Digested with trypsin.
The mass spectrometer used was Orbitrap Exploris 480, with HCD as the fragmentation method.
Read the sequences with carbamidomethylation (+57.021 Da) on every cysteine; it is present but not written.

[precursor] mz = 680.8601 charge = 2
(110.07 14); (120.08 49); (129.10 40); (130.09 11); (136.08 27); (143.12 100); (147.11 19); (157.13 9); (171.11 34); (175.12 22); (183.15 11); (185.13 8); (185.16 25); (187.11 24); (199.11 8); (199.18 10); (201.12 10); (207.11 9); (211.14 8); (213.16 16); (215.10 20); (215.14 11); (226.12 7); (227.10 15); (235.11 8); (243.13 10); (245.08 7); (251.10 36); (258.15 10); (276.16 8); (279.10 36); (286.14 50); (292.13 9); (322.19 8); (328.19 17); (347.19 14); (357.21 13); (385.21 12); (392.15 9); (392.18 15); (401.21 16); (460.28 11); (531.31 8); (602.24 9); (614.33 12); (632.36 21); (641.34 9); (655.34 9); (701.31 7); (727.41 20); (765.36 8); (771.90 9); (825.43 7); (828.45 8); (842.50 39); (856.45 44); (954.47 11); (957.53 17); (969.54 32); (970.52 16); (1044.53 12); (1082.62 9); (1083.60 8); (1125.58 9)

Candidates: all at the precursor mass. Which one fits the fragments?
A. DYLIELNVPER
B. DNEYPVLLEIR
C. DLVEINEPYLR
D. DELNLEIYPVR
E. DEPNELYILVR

The peptide is DYLIELNVPER (A). b and y ions matched in the spectrum: 9 for A, 1 for B, 2 for C, 2 for D and 2 for E.

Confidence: 0.99
What each peak is: 136.08 imm Y; 175.12 y1; 251.10 a2; 279.10 b2; 392.18 b3; 401.21 y3; 614.33 y5; 727.41 y6; 856.45 y7; 969.54 y8; 1082.62 y9